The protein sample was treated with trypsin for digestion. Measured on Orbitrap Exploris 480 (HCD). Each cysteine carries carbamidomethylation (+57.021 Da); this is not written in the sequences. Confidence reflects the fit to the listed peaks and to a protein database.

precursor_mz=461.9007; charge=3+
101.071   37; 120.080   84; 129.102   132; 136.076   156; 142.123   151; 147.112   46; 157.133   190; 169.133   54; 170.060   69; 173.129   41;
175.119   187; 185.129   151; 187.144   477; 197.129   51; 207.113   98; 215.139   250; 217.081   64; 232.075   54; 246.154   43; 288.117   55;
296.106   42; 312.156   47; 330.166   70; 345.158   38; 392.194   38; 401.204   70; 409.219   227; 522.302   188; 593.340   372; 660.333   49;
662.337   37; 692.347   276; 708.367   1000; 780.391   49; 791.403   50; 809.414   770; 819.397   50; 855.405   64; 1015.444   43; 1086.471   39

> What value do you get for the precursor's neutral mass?
Neutral mass = 3 × (m/z − 1.00728) = 1382.680 Da.

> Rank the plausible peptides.
IAIACYPEGHPR
Conf.: fairly confident
Alternative assignments: IALACYPEGHPR (doubtful)
The I/L forms fit the peaks equally well.

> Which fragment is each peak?
imm Y: 136.076
a2: 157.133
y1: 175.119
b2: 185.129
b6: 692.347
y7: 855.405
y8: 1015.444
y9: 1086.471
Apparently also in the isolation window: ITDAIYAR/2 at m/z 461.75, with b2 215.139, y2 246.154, b3 330.166, b4 401.204, y3 409.219, y4 522.302, y5 593.340, y6 708.367, y7 809.414